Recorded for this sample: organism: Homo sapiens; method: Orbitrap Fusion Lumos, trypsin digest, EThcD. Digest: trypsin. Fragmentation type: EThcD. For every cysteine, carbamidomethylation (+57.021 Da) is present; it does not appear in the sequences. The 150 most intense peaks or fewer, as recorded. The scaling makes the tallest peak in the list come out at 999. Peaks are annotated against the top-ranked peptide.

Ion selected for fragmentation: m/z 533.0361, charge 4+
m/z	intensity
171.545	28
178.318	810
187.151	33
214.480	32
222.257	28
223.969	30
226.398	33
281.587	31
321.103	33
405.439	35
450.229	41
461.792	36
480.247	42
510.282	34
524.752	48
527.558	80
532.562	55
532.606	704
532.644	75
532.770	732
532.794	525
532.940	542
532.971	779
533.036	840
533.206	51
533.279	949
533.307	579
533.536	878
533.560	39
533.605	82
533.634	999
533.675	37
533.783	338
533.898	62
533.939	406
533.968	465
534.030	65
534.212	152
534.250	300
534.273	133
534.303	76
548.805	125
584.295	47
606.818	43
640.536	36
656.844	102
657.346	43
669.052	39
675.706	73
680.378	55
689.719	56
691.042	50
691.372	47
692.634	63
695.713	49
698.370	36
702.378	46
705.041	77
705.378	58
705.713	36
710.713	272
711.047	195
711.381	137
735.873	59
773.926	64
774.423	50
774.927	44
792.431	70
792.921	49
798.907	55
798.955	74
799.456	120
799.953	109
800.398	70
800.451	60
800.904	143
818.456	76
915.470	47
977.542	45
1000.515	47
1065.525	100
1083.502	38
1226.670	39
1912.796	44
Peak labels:
818.46 → z8+
773.93 → z14++
584.30 → c5+
548.81 → c9++
656.84 → c11++
735.87 → c13++
792.43 → c14++
915.47 → c16++
1000.52 → c18++
533.04 → precursor++++
657.35 → c11++ iso1
774.42 → z14++ iso1
774.93 → z14++ iso2
Peptide candidates: {"CGIVHRLDKDTTGLM[+15.9949]VVAK": 0.90}
Mass error: +0.9 ppm | Explained intensity: 11% | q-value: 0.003 | Observed mass: 2128.115 Da